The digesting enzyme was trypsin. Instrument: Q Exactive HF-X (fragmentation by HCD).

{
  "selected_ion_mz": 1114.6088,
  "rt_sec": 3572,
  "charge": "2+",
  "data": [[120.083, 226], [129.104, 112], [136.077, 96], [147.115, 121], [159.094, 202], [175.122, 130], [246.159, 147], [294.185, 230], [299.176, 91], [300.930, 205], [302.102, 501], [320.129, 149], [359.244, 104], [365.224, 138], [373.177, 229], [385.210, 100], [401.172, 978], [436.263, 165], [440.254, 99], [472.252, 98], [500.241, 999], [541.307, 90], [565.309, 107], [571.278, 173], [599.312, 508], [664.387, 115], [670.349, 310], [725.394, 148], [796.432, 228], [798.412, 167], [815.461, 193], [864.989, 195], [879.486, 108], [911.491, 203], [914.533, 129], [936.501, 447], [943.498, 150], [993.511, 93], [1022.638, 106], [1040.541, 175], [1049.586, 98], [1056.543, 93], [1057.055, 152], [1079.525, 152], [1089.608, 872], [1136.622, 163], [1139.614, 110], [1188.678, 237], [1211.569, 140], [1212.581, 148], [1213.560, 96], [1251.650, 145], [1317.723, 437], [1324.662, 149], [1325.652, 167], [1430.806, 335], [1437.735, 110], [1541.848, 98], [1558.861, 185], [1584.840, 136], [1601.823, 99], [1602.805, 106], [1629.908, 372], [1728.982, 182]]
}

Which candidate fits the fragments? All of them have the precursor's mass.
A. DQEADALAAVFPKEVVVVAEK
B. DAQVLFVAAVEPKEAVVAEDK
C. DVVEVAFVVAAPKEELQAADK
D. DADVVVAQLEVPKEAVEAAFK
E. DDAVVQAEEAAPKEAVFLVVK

It is D, DADVVVAQLEVPKEAVEAAFK. b and y ions matched in the spectrum: 1 for A, 1 for B, 1 for C, 23 for D and 7 for E.

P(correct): 0.99
Assigned peaks:
* 120.08 = Imm-F
* 129.10 = y1-H2O
* 147.12 = y1
* 294.19 = y2
* 299.18 = VAQ internal
* 302.10 = b3
* 365.22 = y3
* 373.18 = a4
* 385.21 = ADVV internal
* 401.17 = b4
* 436.26 = y4
* 500.24 = b5
* 565.31 = y5
* 599.31 = b6
* 670.35 = b7
* 798.41 = b8
* 815.46 = y15 2+
* 864.99 = y16 2+
* 911.49 = b9
* 914.53 = y17 2+
* 1040.54 = b10
* 1089.61 = y10
* 1139.61 = b11
* 1188.68 = y11
* 1317.72 = y12
* 1430.81 = y13
* 1541.85 = y14-NH3
* 1558.86 = y14
* 1629.91 = y15
* 1728.98 = y16